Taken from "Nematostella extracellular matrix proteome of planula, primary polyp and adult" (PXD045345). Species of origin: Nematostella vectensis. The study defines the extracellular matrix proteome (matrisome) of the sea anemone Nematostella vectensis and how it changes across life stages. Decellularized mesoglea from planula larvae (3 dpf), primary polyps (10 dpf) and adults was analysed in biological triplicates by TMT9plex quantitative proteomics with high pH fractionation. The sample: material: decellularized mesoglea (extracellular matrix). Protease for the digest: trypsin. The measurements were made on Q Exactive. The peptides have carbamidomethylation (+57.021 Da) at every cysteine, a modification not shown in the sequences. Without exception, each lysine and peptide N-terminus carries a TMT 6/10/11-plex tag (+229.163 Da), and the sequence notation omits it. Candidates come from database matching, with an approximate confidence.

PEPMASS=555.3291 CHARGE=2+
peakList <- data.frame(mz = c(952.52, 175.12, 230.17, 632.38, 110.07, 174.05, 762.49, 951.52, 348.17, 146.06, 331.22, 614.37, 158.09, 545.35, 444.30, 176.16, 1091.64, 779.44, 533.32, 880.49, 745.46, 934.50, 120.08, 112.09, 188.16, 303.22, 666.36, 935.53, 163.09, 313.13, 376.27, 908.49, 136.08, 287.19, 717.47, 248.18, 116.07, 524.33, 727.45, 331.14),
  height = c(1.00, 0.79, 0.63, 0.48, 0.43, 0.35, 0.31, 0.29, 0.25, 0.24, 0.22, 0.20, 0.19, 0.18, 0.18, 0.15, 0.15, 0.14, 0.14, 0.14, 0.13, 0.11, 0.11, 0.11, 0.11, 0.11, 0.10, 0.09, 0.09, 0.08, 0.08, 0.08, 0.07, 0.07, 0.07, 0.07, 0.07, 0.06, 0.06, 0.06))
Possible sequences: {"TITSLW(kyn)R": "45%", "TITSIW(kyn)R": "45%"}
Fragment assignments (best match): [(112.09, "imm R-NH3"), (158.09, "y1-NH3"), (175.12, "y1"), (230.17, "whole tag"), (303.22, "a1"), (331.22, "b1"), (348.17, "y2-NH3"), (444.30, "b2"), (545.35, "b3"), (614.37, "b4-H2O"), (632.38, "b4"), (666.36, "y5"), (717.47, "a5"), (727.45, "b5-H2O"), (745.46, "b5"), (779.44, "y6"), (935.53, "b6")]